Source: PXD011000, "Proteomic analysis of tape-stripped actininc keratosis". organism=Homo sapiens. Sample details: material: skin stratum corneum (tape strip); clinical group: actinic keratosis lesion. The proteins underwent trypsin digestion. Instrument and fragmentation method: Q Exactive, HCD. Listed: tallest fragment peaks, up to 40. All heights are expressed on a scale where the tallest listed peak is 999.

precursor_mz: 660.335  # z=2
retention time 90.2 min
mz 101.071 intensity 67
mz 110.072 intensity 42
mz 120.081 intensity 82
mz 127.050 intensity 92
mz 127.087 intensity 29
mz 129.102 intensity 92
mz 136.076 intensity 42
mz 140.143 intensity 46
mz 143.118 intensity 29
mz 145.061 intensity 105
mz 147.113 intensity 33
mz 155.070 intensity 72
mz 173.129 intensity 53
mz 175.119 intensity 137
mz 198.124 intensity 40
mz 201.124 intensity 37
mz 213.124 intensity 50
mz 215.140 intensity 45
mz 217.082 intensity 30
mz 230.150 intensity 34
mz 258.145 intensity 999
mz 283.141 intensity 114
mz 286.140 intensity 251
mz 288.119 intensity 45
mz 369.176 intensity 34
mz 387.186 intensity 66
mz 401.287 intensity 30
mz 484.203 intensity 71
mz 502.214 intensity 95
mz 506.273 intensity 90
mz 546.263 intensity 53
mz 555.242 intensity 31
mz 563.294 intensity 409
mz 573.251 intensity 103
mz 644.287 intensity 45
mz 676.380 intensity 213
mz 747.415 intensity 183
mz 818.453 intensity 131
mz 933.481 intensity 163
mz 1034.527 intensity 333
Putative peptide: [Carbamidomethyl]-DLTDAAIGPAYR, likely
Measured neutral mass: 1318.655 Da
Matched peaks: a(2)+ 258.145 | y(5)+ 563.294 | y(10)+ 1034.527 | b(2)+ 286.140 | y(6)+ 676.380 | y(7)+ 747.415 | y(9)+ 933.481 | y(1)+ 175.119 | y(8)+ 818.453 | a(1)+ 145.061 | b(5)+ 573.251 | b(4)+ 502.214 | y(4)+ 506.273 | b(4)-H2O+ 484.203 | b(3)+ 387.186 | y(5)-NH3+ 546.263 | int. LT 215.140 | int. TDA 288.119 | b(6)+ 644.287 | imm(Y) 136.076 | b(3)-H2O+ 369.176 | b(5)-H2O+ 555.242 | int. TD 217.082